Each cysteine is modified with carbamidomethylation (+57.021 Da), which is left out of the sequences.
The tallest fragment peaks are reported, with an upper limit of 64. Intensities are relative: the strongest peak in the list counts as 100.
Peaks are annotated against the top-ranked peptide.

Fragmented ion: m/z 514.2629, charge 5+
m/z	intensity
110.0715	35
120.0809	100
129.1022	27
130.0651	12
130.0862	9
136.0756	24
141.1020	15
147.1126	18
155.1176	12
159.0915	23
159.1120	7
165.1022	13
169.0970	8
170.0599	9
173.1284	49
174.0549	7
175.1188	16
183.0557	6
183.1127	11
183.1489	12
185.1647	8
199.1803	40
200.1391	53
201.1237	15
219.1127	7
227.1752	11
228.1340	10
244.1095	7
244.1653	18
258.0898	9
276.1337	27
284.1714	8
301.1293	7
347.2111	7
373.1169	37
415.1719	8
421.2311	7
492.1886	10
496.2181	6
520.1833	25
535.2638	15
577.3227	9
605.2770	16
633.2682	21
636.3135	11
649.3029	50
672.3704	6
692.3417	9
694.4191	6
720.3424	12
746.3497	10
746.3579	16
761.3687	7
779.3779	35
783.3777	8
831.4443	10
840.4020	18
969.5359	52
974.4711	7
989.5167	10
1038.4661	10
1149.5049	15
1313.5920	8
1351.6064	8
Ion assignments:
y1+ +K: 147.1126
y2+ +H: 284.1714
y3+ +H: 421.2311
y5+ +GV: 577.3227
y6+ +N[+0.9840]: 692.3417
y7+ +S: 779.3779
y9+ +PI: 989.5167
b2+ +LI: 227.1752
b6+: 746.3579
y1-H2O+: 129.1022
y1-NH3+: 130.0862
y7-H2O+: 761.3687
a2+: 199.1803
int. PCD: 373.1169
int. PCDF: 520.1833
int. PAQTH: 535.2638
int. PCDFI: 633.2682
int. PAQTHN: 649.3029
Imm-H: 110.0715
Imm-F: 120.0809
Likeliest peptide: LIPCDFIAPAQTHNPISN[+0.9840]GVHHK
Confidence in the match: probable, 90%
Also possible: none
Modified residues: deamidation on N18; Calculated mass: 2566.2751 Da; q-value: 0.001; Neutral mass: 2566.278 Da; Order not shown by the fragments: P3-F6, I7-N14, P15-I16, G19-V20

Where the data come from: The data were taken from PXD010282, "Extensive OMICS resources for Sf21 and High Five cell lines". Species in the dataset: Spodoptera frugiperda and Trichoplusia ni. The sample: strain: Sf21; material: cells; extract: tryptic peptides, high pH reversed-phase prefractionated; method: MaxQuant Andromeda peak list, HCD FTMS. Protease for the digest: trypsin. Where isotope peaks gave a fragment's charge, it was converted to its singly charged m/z.